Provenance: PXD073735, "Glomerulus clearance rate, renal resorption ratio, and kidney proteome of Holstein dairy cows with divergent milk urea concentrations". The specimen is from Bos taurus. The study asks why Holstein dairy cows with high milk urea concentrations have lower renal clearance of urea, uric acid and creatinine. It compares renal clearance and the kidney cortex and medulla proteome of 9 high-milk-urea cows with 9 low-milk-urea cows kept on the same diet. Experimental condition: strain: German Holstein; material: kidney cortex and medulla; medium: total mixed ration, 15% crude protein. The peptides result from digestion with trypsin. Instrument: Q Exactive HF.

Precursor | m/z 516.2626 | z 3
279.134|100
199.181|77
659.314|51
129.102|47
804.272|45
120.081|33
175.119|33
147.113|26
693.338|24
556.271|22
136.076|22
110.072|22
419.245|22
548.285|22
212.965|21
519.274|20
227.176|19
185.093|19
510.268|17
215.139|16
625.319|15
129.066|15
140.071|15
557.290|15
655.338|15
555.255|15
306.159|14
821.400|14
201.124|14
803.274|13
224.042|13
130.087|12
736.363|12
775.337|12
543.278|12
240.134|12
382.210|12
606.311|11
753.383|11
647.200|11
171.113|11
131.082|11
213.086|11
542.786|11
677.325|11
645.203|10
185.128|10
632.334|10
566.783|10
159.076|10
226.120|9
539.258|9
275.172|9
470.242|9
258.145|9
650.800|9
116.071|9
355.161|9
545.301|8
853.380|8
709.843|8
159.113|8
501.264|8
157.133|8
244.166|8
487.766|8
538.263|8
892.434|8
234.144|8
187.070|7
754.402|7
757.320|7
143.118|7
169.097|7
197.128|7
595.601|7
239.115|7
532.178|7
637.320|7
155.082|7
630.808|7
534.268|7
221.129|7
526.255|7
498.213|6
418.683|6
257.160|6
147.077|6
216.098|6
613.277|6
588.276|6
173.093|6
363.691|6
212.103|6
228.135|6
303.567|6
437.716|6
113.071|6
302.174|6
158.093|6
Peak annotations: 129.102 (y1-H2O), 147.113 (y1), 693.338 (y7), 556.271 (b5), 519.274 (y5), 655.338 (b6), 821.400 (y9), 130.087 (y1-NH3), 606.311 (y6), 501.264 (y5-H2O), 538.263 (b5-H2O), 892.434 (y10), 234.144 (y2), 239.115 (b2-H2O), 637.320 (b6-H2O), 437.716 (y10-H2O^2)
Proposed peptide: QQEVAVAGASSPTSSK, 0.99
Modified residues: none | Share of listed intensity explained: 17% | Protein match: Golgi resident protein GCP60 (ACBD3, F1MRE5) | Position in protein: 307-322 | Organism: Bos taurus | Order not fixed by the main ion series: Q1-A5, G8-A9, P12-S14